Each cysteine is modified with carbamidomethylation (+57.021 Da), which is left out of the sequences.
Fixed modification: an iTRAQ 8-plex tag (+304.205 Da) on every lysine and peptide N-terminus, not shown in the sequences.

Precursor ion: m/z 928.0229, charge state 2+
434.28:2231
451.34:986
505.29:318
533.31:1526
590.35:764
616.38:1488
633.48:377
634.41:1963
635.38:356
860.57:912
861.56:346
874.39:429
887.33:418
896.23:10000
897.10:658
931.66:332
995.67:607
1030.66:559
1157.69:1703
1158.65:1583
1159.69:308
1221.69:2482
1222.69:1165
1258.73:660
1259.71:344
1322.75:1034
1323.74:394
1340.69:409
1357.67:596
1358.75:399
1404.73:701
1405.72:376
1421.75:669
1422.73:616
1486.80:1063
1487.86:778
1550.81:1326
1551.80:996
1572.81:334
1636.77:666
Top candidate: EVTPEGLQM(ox)VK, 99%
Modifications: oxidation on M9 | Elemental formula: C67[13C]14H139N19[15N]2O25S | Calculated mass: 1854.0382 Da | Precursor mass error: -3.8 ppm | Intensity explained: 48% | Bonds covered: 7 of 10 | Precursor neutral mass: 1854.031 Da
Fragment annotation: 451.34 = y1+, 995.67 = y6+, 1221.69 = y8+, 1322.75 = y9+, 1421.75 = y10+, 434.28 = b1+, 533.31 = b2+, 634.41 = b3+, 860.57 = b5+, 1030.66 = b7+, 1158.65 = b8+, 1404.73 = b10+, 616.38 = b3-H2O+, 505.29 = a2+, 635.38 = b3+ isotope, 861.56 = b5+ isotope, 1159.69 = b8+ isotope, 1222.69 = y8+ isotope, 1323.74 = y9+ isotope, 1405.72 = b10+ isotope, 1422.73 = y10+ isotope

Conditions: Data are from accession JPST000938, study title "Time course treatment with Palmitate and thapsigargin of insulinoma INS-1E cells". Taxon: Rattus rattus. Experimental condition: material: INS-1E insulinoma cells; strain: INS-1E. The enzyme used for digestion was trypsin. Mass spectrometer: LTQ Orbitrap Velos. Fragmentation method: CID. Fragment m/z values are accurate only to about 0.5.